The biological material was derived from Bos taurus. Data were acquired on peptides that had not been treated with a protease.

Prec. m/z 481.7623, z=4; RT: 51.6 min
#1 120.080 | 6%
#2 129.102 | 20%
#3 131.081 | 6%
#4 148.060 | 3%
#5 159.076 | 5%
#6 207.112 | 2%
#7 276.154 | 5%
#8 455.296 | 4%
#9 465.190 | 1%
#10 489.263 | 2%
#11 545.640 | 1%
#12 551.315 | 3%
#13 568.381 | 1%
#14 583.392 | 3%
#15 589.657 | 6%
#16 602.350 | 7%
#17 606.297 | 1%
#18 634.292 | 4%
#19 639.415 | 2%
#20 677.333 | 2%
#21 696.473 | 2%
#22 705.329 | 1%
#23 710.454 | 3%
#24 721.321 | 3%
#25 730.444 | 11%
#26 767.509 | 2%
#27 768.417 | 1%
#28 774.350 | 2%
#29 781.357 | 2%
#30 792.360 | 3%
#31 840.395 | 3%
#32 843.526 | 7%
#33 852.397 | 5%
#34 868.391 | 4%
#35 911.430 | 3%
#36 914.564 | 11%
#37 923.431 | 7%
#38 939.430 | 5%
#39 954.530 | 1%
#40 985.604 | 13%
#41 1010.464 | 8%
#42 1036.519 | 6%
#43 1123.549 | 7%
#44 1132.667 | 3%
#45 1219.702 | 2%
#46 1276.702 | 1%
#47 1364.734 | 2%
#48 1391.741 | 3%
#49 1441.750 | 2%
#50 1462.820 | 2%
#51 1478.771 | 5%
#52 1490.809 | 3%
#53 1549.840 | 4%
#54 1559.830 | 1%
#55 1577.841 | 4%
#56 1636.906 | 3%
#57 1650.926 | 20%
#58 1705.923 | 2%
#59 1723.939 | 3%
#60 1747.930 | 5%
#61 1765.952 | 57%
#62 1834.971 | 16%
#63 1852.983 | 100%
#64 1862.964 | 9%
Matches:
1. ASDGRFASFAAIKINVKE, almost certain, 99%
Modified residues: none | Intensity explained: 71% | Backbone bonds with an ion: 14 of 17 | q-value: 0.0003 | Protein: FAT atypical cadherin 1 (FAT1, A0A3Q1M5W5) | Position in protein: 1954-1971 | Protein's organism: Bos taurus | Stretches of unproven order: G4-F6, N15-V16
Peaks accounted for:
ion	m/z
F immonium	120.08
a2	131.08
y1	148.06
b2	159.08
y2	276.15
internal KINV	455.30
y4	489.26
y5	602.35
a6	606.30
b6	634.29
a7	677.33
b7	705.33
y6	730.44
b8-H2O	774.35
b8	792.36
y7	843.53
a9	911.43
y8	914.56
b9	939.43
y9	985.60
b10	1010.46
y10	1132.67
y11	1219.70
y15	1650.93
y16-H2O	1747.93
y16	1765.95
y17-H2O	1834.97
y17	1852.98